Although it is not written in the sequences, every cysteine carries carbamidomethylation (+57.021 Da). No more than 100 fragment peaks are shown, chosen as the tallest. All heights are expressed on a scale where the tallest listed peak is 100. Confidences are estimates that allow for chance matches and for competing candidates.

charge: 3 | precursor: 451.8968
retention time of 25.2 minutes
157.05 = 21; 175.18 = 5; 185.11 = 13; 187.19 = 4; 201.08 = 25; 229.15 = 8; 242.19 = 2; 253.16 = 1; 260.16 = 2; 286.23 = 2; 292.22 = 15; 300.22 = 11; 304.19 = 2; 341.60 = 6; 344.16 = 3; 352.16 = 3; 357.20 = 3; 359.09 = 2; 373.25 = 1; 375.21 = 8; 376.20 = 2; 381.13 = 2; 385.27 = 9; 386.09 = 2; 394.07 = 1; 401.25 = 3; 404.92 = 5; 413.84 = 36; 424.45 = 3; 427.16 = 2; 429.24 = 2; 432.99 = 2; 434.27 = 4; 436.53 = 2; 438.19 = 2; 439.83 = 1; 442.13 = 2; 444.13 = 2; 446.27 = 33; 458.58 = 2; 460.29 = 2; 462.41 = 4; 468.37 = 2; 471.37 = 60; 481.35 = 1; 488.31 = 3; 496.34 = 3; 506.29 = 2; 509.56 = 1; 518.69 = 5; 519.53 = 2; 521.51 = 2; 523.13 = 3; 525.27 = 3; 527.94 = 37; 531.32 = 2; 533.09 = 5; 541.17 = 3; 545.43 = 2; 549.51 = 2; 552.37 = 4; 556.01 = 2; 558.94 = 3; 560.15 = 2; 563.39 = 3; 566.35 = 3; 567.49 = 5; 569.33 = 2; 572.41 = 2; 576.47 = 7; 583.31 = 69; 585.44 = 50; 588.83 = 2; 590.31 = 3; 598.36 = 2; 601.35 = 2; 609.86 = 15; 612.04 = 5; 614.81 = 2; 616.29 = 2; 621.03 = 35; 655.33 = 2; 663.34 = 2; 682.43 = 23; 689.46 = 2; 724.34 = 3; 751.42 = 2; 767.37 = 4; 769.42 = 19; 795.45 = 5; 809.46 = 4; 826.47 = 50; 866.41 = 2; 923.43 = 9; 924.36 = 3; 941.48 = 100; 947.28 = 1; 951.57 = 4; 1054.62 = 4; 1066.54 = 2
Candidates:
- LADIDGSVHAAER | 0.99
Mods: none | Formula: C56H92N18O21 | Error: +0.1 ppm | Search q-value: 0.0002 | Residues whose order the peaks leave open: A11-E12
Annotation: 157.05 y_1-H2O or a_2, 175.18 y_1, 185.11 b_2, 292.22 y_5++, 300.22 b_3, 357.20 y_3-H2O, 375.21 y_3, 376.20 y_3 13C, 385.27 y_7++ or a_4, 413.84 y_8++, 446.27 y_4, 471.37 y_9++, 527.94 y_10++, 583.31 y_5, 585.44 y_11++, 590.31 b_12++, 621.03 y_12++, 682.43 y_6, 751.42 y_7-H2O, 769.42 y_7, 826.47 y_8, 923.43 y_9-H2O, 924.36 y_9-H2O 13C, 941.48 y_9, 1054.62 y_10

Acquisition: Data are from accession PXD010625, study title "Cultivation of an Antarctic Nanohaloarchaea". Recorded for this sample: run type: fraction series; organism: Candidatus Nanohaloarchaeum antarcticus with Halorubrum lacusprofundi (enrichment co-culture); material: cells (whole cell protein extract); extract: SDS-PAGE gel slice, in-gel trypsin digest; fraction: gel slice below 52 kDa. Proteins were digested with trypsin. The instrument in this experiment was Orbitrap Fusion Lumos. Low-resolution MS/MS; allow 0.5 m/z on fragment masses.